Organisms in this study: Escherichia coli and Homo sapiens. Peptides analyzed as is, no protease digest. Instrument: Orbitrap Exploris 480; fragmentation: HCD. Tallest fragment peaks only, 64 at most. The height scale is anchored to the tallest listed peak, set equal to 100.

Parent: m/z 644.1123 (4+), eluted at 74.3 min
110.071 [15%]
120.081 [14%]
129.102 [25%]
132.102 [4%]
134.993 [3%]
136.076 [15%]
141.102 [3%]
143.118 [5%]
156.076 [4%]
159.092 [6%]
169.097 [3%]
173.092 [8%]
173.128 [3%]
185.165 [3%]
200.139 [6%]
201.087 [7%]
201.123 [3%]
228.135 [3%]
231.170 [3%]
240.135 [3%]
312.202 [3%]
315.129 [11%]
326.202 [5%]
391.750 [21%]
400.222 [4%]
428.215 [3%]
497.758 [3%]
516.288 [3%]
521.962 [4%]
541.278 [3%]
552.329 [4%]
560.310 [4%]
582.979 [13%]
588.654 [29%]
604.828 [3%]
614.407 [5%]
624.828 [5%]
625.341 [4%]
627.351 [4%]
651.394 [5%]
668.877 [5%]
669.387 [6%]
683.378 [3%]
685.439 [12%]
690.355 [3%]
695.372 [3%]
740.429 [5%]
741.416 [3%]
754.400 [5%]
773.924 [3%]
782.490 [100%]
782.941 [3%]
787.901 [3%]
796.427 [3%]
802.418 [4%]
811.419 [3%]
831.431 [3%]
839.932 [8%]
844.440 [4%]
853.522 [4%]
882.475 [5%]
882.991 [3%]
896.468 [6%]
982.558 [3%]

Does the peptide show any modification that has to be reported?
No, none.

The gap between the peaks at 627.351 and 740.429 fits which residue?
The interval measures 113.078 and matches leucine or isoleucine (L/I), residue mass 113.084.

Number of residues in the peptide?
Residues: 23.

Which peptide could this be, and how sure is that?
1. AENIKALIEHEMKNGIPANRIVL 99%

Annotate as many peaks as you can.
- y7, 782.49
- y7^2, 391.75
- imm(H), 110.07
- y6, 685.44
- b3, 315.13
- b15^2, 839.93
- a2, 173.09
- b2, 201.09
- internal KA, 200.14
- b16^2, 896.47
- b11^2, 624.83
- internal PANRIV, 651.39
- b7, 740.43
- y5, 614.41
- b13^2, 754.40
- y1, 132.10
- internal PANRI, 552.33
- b6, 627.35
- b10^2, 560.31
- a4, 400.22
- b8, 853.52
- b14-H2O^2, 802.42
- b9, 982.56
- b14^2, 811.42
- internal PA-CO, 141.10
- b15-NH3^2, 831.43
- internal NI, 228.14
- b4, 428.22
- internal PA, 169.10
- y14^2, 796.43
- y2, 231.17
- b14^3, 541.28
- b12^2, 690.36

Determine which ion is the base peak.
The peak at m/z 782.490 is assigned to y7, which represents the last 7 residues (PANRIVL), charge 1+.

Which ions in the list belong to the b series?
b2, b3, b4, b6, b7, b8, b9, b10, b11, b12, b13, b14, b15 and b16.